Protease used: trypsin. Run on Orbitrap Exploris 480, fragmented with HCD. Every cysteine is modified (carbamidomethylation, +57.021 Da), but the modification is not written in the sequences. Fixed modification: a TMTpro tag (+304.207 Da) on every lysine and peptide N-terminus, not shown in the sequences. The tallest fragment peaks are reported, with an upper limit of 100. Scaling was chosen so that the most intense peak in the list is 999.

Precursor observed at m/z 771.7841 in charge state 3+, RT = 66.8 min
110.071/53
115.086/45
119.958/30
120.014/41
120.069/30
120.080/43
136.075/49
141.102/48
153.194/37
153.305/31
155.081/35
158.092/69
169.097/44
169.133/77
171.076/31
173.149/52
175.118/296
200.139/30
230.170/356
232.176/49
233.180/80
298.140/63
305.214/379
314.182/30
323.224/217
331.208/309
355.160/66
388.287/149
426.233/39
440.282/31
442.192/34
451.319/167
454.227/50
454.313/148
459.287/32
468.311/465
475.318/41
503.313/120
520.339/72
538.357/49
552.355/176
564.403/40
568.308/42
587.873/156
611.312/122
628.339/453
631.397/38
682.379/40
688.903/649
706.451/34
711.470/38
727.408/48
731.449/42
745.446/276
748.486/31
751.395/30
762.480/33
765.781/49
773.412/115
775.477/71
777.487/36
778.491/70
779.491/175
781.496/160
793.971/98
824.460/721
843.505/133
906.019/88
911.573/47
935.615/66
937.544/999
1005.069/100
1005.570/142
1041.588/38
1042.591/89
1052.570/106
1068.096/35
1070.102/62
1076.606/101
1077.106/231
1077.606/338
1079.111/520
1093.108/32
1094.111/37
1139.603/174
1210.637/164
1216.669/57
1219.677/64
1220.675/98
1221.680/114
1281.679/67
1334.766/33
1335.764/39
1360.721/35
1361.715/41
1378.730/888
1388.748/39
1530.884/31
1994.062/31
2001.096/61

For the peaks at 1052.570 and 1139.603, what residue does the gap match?
Difference 87.033, in line with serine (S) (residue mass 87.032).

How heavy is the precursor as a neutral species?
(m/z − 1.00728) × 3 = 2312.330 Da.

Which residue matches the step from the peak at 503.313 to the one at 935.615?
Observed 432.302, residue mass 432.302, matched to lysine (K) with a TMTpro tag.

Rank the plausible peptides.
PTKPAASDLPVPAEGVR
Posterior probability: 0.99
Runners-up: -

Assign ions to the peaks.
y9 937.544 | y14 1378.730 | y8 824.460 | b8++ 688.903 | b3++ 468.311 | y6 628.339 | intact tag 305.214 | y3 331.208 | y1 175.118 | b9++ 745.446 | b5++ 552.355 | y11 1139.603 | y12 1210.637 | b6++ 587.873 | b11++ 843.505 | y6-NH3 611.312 | b2 503.313 | y10 1052.570 | b10++ 793.971 | y15++ 906.019 | y1-NH3 158.092 | y13 1281.679 | int(PAEG) 355.160 | b3 935.615 | int(PAE) 298.140 | int(PAEGV) 454.227 | p-H2O+++ 765.781 | int(PA-CO) 141.102 | y7 727.408 | int(PA) 169.097 | y14-H2O isotope 1361.715 | a2 475.318 | y14-H2O 1360.721 | int(PAASD) 442.192 | y3-NH3 314.182

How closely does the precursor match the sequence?
The expected m/z is 771.7856, making the error -1.9 ppm.

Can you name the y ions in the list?
y1, y3, y6, y7, y8, y9, y10, y11, y12, y13, y14 and y15.